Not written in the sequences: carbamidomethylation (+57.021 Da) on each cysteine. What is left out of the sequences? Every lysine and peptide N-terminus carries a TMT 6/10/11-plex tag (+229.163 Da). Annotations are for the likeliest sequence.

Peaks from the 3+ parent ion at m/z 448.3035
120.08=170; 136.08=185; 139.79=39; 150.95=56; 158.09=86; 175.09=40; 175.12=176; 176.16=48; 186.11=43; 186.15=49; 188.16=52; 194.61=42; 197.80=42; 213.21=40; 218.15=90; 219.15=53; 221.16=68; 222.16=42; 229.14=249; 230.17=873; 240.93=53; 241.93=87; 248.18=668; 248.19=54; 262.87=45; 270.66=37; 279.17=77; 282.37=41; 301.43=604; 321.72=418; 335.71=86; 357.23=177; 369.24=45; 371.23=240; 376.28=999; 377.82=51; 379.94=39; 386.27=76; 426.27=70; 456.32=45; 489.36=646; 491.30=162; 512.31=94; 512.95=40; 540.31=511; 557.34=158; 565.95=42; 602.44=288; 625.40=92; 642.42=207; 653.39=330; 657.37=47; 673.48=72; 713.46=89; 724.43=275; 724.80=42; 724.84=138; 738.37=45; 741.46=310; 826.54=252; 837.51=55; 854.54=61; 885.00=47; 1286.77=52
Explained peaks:
y1 +K 376.28
y2 +L 489.36
y3 +L 602.44
y4 +A 673.48
b1 +R 386.27
b3 +GN 557.34
b3(2+) 279.17
b4(2+) +L 335.71
b5 +A 741.46
b5(2+) 371.23
b6 +L 854.54
b2-NH3 426.27
b3-NH3 540.31
b3-NH3(2+) 270.66
b4-NH3 653.39
b5-NH3 724.43
b6-NH3 837.51
a5 713.46
a6 826.54
intact tag 230.17
Peptide candidates:
1) RGNLALLK (near certain, 99%)
Calculated monoisotopic mass: 1341.8862 Da
Precursor error: +1.8 ppm
Share of listed intensity explained: 53%
Precursor neutral mass: 1341.889 Da
Stretches of unproven order: G2-N3

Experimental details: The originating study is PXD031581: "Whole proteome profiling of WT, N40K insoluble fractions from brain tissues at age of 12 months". The biological source of the sample is Mus musculus. Sample details: run type: fraction series; material: hippocampus; time: 12 months of age; extract: RIPA-insoluble fraction (8 M urea, 2% SDS); tmt mix: wild type and N40K transgenic; fraction: 28. Cleavage enzyme: trypsin. Instrument and fragmentation method: Q Exactive HF, HCD.